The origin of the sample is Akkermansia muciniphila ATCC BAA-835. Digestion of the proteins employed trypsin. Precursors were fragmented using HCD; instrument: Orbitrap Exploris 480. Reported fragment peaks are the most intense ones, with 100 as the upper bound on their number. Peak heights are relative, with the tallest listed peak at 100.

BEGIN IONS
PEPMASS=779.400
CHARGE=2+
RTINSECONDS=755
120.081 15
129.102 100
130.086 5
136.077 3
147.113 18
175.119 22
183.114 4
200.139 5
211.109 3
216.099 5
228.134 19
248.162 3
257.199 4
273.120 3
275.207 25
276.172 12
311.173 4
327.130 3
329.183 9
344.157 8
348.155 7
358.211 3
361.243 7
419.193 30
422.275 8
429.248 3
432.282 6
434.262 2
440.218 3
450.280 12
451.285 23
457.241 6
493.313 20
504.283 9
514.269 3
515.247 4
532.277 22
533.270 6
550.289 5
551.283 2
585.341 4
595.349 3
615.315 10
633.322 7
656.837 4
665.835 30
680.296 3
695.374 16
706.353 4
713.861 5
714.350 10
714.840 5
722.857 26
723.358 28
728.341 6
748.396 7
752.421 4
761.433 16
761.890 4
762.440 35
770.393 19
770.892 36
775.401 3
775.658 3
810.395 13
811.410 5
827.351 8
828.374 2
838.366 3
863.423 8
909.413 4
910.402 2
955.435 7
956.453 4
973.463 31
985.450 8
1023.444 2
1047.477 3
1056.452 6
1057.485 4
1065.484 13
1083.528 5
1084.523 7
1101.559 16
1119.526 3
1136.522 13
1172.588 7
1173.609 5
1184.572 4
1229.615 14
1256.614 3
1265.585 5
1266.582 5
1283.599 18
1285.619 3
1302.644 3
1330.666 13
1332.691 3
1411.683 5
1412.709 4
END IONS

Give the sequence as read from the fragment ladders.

Precursor m/z 779.400, charge 2+, neutral mass 1556.785 Da.

y ladder (C-terminus first), start = water + proton (19.018):
y1 147.113: +128.095 = K
y2 275.207: +128.094 = K
y3 422.275: +147.068 = F
y4 493.313: +71.038 = A
y6 695.374: +202.061 = maybe A + M, or C + V, or D + S; order not shown
y7 810.395: +115.021 = D
y8 973.463: +163.068 = Y
y9 1101.559: +128.096 = K
y10 1172.588: +71.029 = A
y11 1229.615: +57.027 = G
y12 1330.666: +101.051 = T
MH+ exceeds the last y ion by 227.13, corresponding to maybe A + R, or L/I + N, or Q + V; order not shown

b ladder, starting at 1.007 for a proton, read from the N-terminus:
b2 228.134: +227.127 = maybe A + R, or L/I + N, or Q + V; order not shown
b3 329.183: +101.049 = T
b? 457.241: +128.058 = maybe Q, or A + G; order not shown
b? 585.341: +128.100 = K
b? 748.396: +163.055 = Y
b? 863.423: +115.027 = D
b? 1065.484: +202.061 = maybe A + M, or C + V, or D + S; order not shown
b? 1136.522: +71.038 = A
b? 1283.599: +147.077 = F
b? 1411.683: +128.084 = K
Gap from the last b ion to MH+ - H2O: 128.10 = K

These singly charged ions give only part of the sequence: [gap 227.127]TGAKYD[gap 202.061]AFKK.

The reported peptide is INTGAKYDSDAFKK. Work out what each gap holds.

227.127: IN, 227.127 by calculation
202.061: SD, 202.059 by calculation
The peptide's calculated mass is 1556.783 Da.

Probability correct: 99%
Fragment assignments: 147.113 y1; 275.207 y2; 422.275 y3; 493.313 y4; 695.374 y6; 810.395 y7; 973.463 y8; 1101.559 y9; 551.283 y9^2+; 1172.588 y10; 1229.615 y11; 615.315 y11^2+; 1330.666 y12; 665.835 y12^2+; 722.857 y13^2+; 228.134 b2; 329.183 b3; 457.241 b5; 585.341 b6; 748.396 b7; 863.423 b8; 1065.484 b10; 1136.522 b11; 1283.599 b12; 1411.683 b13; 706.353 b13^2+; 129.102 y1-H2O; 130.086 y1-NH3; 257.199 y2-H2O; 1084.523 y9-NH3; 656.837 y12-H2O^2+; 714.350 y13-NH3^2+; 211.109 b2-NH3; 311.173 b3-H2O; 440.218 b5-NH3; 1047.477 b10-H2O; 1265.585 b12-H2O; 200.139 a2; 429.248 a5; 770.393 prec-H2O^2+; 770.892 prec-NH3^2+; 216.099 internal-NT; 273.120 internal-NTG; 276.172 internal-FK; 344.157 internal-NTGA; 358.211 internal-TGAK; 120.081 imm F; 136.077 imm Y; 723.358 y13^2+ iso1; 1266.582 b12-H2O iso1